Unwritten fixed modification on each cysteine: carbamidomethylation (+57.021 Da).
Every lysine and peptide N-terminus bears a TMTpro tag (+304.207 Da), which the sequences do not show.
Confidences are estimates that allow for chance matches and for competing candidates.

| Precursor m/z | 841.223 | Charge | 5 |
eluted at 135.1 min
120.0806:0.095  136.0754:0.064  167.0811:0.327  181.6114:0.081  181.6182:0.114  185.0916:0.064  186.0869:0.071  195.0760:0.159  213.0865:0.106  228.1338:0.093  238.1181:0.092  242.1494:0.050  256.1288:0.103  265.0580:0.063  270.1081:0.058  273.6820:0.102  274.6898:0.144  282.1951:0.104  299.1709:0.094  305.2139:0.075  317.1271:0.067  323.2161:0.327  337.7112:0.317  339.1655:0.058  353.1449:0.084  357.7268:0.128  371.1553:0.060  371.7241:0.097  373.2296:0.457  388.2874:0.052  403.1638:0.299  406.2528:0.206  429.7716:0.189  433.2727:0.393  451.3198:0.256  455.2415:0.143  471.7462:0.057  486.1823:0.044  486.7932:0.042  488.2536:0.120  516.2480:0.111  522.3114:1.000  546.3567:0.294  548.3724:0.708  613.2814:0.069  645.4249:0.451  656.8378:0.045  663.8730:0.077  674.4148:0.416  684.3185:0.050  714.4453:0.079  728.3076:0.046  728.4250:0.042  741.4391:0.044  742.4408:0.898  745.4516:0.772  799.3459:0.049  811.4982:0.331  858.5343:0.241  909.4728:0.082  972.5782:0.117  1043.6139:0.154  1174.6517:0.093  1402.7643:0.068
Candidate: QLQAINAMIDPDGTLEALNNM(ox)GFPSAM(ox)LPS(ph)PPK, good, 90%
Molecular formula: C168[13C]14H296N41[15N]4O59PS3
Theoretical neutral mass: 4201.0796 Da
Intensity explained: 63%
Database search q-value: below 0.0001
Precursor neutral mass: 4201.079 Da
Fragment ions:
b4	745.4516
y2	548.3724
y3	645.4249
b3	674.4148
b1	433.2727
y5-H3PO4	811.4982
y3^2	323.2161
int PS-H2O	167.0811
int PSAM(ox)	403.1638
b2	546.3567
y1	451.3198
b5	858.5343
y5-H3PO4^2	406.2528
b7	1043.6139
y2^2	274.6898
y5^2	455.2415
y4-H3PO4^2	357.7268
b6	972.5782
int PSAM(ox)L	516.2480
int DP	213.0865
int PSA	256.1288
imm. F	120.0806
int AIN	299.1709
int IN	228.1338
b8	1174.6517
int PSA-H2O	238.1181
y5	909.4728
y4-H3PO4	714.4453
y10-H3PO4^2	663.8730
tag ion	305.2139
int NA	186.0869
int PDGTLE	613.2814
b10	1402.7643
int NAM	317.1271
int PS	185.0916
int PS(ph)	265.0580
int PDGT	371.1553
int PDG	270.1081
int LQ	242.1494
b4-NH3	728.4250

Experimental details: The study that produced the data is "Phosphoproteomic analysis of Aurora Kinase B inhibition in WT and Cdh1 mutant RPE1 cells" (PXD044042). Sample from Homo sapiens. Conditions of this sample: strain: RPE1; material: cells; tmt mix: wild type and Cdh1 mutant, barasertib and untreated. The proteins had been digested by trypsin. Instrument: Orbitrap Eclipse, HCD.